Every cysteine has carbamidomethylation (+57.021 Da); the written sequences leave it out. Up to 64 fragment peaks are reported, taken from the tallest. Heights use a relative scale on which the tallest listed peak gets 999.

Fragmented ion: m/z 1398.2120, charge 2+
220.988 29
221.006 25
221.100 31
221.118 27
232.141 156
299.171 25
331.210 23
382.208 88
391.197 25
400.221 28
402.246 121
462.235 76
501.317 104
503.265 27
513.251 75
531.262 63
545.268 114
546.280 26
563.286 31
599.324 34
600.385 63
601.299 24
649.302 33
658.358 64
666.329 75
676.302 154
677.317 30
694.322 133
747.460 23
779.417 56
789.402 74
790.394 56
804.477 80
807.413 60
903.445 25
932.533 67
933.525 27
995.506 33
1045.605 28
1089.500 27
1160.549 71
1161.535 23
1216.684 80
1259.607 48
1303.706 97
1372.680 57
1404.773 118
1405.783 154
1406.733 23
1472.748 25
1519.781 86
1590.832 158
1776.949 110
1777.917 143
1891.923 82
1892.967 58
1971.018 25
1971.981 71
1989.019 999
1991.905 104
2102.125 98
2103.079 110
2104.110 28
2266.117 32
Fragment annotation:
- y2, 232.141
- y3, 331.210
- y4, 402.246
- y5, 501.317
- y6, 600.385
- y7, 747.460
- y8, 804.477
- y9, 932.533
- y10, 1045.605
- y12, 1216.684
- y13, 1303.706
- y14, 1404.773
- y15, 1519.781
- y16, 1590.832
- y18, 1776.949
- y19, 1891.923
- y20, 1989.019
- y21, 2102.125
- b6, 531.262
- b7, 694.322
- b8, 807.413
- b20, 1991.905
- y20-H2O, 1971.018
- y20-NH3, 1971.981
- b6-H2O, 513.251
- b7-H2O, 676.302
- b8-H2O, 789.402
- a6, 503.265
- a7, 666.329
- a8, 779.417
- int(LQG), 299.171
- int(GGLY), 391.197
- y14 iso1, 1405.783
Assignment: MTAGGLYIPDSVADTSGNLQGFVVAVGR
Chance of being right: 99%
Other contenders: none close
Modifications: none | Chemical formula: C122H195N33O40S | Backbone bonds with an ion: 19 of 27 | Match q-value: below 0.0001 | Organism: Bdellovibrio bacteriovorus | Precursor neutral mass: 2794.409 Da | Order taken from the database: M1-L6, S11-V12, G17-N18, G27-R28

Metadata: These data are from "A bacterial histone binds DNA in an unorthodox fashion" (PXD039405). The sample: organism: Bdellovibrio bacteriovorus; material: cells; extract: whole cell extract; method: Q Exactive, HCD, 120 min gradient. Protease for the digest: trypsin. MS/MS fragmentation: HCD.